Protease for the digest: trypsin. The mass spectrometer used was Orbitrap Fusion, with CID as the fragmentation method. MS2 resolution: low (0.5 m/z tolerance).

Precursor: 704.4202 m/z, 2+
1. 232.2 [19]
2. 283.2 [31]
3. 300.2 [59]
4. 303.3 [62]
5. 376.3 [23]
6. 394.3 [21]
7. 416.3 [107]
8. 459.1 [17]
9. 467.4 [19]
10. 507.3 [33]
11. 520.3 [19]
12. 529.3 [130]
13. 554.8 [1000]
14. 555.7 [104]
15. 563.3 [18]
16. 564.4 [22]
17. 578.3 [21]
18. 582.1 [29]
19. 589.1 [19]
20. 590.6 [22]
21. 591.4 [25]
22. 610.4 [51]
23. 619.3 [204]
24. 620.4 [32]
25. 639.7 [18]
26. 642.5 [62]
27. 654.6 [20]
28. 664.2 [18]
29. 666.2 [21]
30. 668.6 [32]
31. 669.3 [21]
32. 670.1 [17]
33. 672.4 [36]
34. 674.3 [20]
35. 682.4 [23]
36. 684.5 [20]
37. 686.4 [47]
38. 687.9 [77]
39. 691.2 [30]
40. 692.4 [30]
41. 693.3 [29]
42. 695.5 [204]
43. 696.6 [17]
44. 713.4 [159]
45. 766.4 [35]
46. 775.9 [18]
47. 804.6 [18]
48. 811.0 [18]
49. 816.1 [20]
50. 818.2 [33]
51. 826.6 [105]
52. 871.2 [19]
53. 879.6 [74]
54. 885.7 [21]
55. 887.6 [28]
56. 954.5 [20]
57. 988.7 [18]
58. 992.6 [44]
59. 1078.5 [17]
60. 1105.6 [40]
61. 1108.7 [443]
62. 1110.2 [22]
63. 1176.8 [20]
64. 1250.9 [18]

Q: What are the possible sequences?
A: VAEPGQIAIILAGR, probability 99%

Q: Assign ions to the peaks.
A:
232.2	y2
283.2	b3-NH3
300.2	b3
303.3	y3
416.3	y4
529.3	y5
554.8	y11 2+
564.4	b6-H2O
619.3	y12 2+
642.5	y6
713.4	y7
766.4	b8
826.6	y8
879.6	b9
992.6	b10
1105.6	b11
1108.7	y11
1176.8	b12

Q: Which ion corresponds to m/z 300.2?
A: Peak m/z 300.2 -> b3: the first 3 residues (VAE), charge 1+.

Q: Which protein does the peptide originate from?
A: 60S ribosomal protein L6-B (PAPYR_9642, A0ABQ8UDH0), residues 2 to 15.